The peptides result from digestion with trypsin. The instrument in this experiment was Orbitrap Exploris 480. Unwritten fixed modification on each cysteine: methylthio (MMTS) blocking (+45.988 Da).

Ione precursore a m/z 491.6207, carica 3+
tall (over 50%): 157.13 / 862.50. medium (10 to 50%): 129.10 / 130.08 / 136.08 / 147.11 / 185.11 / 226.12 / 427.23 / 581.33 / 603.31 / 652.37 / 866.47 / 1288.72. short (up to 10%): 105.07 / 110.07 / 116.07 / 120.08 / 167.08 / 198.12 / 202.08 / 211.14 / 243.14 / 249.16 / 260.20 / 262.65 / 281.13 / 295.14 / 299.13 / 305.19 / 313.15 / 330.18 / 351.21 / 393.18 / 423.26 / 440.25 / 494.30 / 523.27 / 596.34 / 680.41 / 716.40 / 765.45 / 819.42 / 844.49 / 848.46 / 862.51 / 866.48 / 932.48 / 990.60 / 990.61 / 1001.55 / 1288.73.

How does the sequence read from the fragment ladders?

Precursor m/z = 491.6207, charge = 3+, neutral mass = 1471.840 Da.

Reading from the C-terminal end, the y series starts at water plus a proton (19.018):
y1 147.11: +128.09 = K
y2 260.20: +113.09 = L/I
y3 423.26: +163.06 = Y
y4 494.30: +71.04 = A
y5 581.33: +87.03 = S
y6 652.37: +71.04 = A
y7 765.45: +113.08 = L/I
y8 862.50: +97.05 = P
y9 990.60: +128.10 = K
y? 1288.73: +298.13 = an open gap
From the last y ion to the whole peptide (MH+): 184.12 = possibly A + L/I (order not shown)

Combined: <gap 184.12><gap 298.13>KPLASAYLK. These steps give only the mass of each gap. L is written for L/I.

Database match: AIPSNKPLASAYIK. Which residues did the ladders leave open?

AI weighs 184.121, for the gap of 184.12.
PSN weighs 298.128, for the gap of 298.13.
Whole peptide: calculated 1471.840 Da, measured 1471.840.

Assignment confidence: high
What each peak is:
129.10: y1-H2O
136.08: imm. Y
147.11: y1
260.20: y2
299.13: PSN internal
330.18: SNK internal
351.21: b4-H2O
393.18: ASAY internal
423.26: y3
427.23: PSNK internal
440.25: PLASA internal
494.30: y4
581.33: y5
596.34: y11^2
603.31: PLASAY internal
652.37: y6
765.45: y7
844.49: y8-H2O
862.50: y8
990.60: y9
1288.73: y12